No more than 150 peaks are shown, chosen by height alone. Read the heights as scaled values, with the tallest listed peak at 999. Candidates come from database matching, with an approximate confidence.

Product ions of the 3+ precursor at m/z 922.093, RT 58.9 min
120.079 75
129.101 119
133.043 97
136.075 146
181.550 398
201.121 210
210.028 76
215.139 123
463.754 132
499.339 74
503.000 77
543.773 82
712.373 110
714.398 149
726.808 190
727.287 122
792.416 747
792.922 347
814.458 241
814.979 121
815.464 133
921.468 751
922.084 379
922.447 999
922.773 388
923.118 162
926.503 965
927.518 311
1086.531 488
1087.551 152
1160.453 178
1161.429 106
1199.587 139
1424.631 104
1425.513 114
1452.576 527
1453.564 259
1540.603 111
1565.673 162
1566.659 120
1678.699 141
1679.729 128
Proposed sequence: DLSDEAERDEYELLC[Carbamidomethyl]PDNTRKPV
ID confidence: very likely, 90%
Mods: carbamidomethylation on C15
Monoisotopic mass: 2763.2658 Da
Intensity explained: 32%
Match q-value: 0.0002
Observed mass: 2763.257 Da
Peak labels: y8 (926.503); b12 (1452.576); y9 (1086.531); a2 (201.121); b10 (1160.453); b13 (1565.673); imm(Y) (136.075); y8++ (463.754); y2 (215.139); y12-H2O++ (712.373); imm(C(cam)) (133.043); y9++ (543.773); y4 (499.339)

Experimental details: This sample is of Homo sapiens origin. Recorded for this sample: material: tear fluid; extract: endogenous peptides (10 kDa filtrate). These are peptides measured without any protease digest. Instrument and fragmentation method: Orbitrap Eclipse, HCD.